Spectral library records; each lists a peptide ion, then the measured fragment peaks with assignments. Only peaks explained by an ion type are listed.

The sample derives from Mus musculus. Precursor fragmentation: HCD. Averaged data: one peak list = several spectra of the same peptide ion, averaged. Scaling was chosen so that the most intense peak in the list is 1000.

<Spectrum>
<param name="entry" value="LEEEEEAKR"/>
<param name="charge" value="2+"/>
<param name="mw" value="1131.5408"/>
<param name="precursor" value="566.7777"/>
<mass_to_charge>84.045 84.081 86.097 102.055 112.087 158.093 175.119 200.139 215.139 231.097 241.081 243.133 259.092 286.187 303.214 307.666 316.669 354.164 357.224 370.123 372.180 374.250 381.191 388.134 436.708 445.714 503.294 510.233 614.330 615.308 632.334 743.370 744.353 761.377 872.407 890.419 1001.444 1019.462</mass_to_charge>
<i>118 80 1000 281 31 16 319 12 806 59 128 460 118 23 62 21 11 12 22 47 73 199 27 44 124 45 190 63 37 22 266 42 30 347 128 754 60 236</i>
<ann>"imm(E-H2O)" "imm(K-NH3)" "imm(L/I)" "imm(E)" "imm(R-NH3)" "y1-NH3" "y1" "int(AK)" "a2" "int(EE-CO)" "int(EE-H2O)" "b2" "int(EE)" "y2-NH3" "y2" "y5-H2O++" "y5++" "b3-H2O" "y3-NH3" "int(EEE-H2O)" "b3" "y3" "y6++" "int(EEE)" "y7-H2O++" "y7++" "y4" "y8++" "y5-H2O" "y5-NH3" "y5" "y6-H2O" "y6-NH3" "y6" "y7-H2O" "y7" "y8-H2O" "y8"</ann>
</Spectrum>
Conf.: 0.99

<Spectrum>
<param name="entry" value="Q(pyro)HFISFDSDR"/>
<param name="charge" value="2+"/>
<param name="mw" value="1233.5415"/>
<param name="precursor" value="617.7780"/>
<mass_to_charge>86.096 110.071 120.080 175.117 221.101 249.096 360.152 368.166 377.175 396.163 492.198 639.266 726.299 839.382 986.453</mass_to_charge>
<i>131 101 341 257 366 1000 28 33 191 341 30 32 411 228 147</i>
<ann>"imm(L/I)" "imm(H)" "imm(F)" "y1" "a2" "b2" "y3-NH3" "a3" "y3" "b3" "y4" "y5" "y6" "y7" "y8"</ann>
</Spectrum>
Conf.: 0.99

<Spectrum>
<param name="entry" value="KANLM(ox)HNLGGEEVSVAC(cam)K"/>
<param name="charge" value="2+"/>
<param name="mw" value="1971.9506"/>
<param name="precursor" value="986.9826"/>
<mass_to_charge>147.113 289.133 307.143 314.182 342.177 378.181 477.249 564.281 663.354 700.335 792.392 978.460 1035.478 1148.563 1262.607 1399.666</mass_to_charge>
<i>208 106 885 161 504 1000 248 638 205 497 188 242 769 413 619 509</i>
<ann>"y1" "y2-H2O" "y2" "b3" "int(NLGG)" "y3" "y4" "y5" "y6" "y13++" "y7" "y9" "y10" "y11" "y12" "y13"</ann>
</Spectrum>
Conf.: 0.99